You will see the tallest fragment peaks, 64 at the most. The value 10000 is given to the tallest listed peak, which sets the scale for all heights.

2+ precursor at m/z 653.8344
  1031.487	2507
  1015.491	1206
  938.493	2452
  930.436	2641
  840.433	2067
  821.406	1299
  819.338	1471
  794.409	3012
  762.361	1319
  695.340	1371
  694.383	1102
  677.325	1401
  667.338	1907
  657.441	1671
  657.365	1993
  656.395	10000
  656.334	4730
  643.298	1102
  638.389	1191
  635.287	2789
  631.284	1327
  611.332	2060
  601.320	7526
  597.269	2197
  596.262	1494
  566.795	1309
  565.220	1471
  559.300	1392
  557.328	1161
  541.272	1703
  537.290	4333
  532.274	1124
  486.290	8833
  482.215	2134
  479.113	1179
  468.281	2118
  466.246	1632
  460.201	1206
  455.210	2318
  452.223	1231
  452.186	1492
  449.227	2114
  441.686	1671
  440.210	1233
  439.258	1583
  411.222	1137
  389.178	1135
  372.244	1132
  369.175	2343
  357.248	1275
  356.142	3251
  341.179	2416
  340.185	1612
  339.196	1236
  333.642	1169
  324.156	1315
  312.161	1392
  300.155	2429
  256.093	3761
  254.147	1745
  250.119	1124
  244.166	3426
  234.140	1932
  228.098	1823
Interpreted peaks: -
Proposed peptide: unidentified
Precursor neutral mass: 1305.654 Da

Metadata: Sampled organism(s): Arabidopsis thaliana. The study asks how the kinetochore protein KNL2 is degraded in Arabidopsis and tests the role of the APC/C ubiquitin ligase. Tagged KNL2 was affinity-purified from Arabidopsis suspension cells, and the co-purified proteins were identified by gel-based LC-MS/MS to find interaction partners, including ubiquitin-pathway proteins. The peptides result from digestion with trypsin. The experiment used maXis as its mass spectrometer.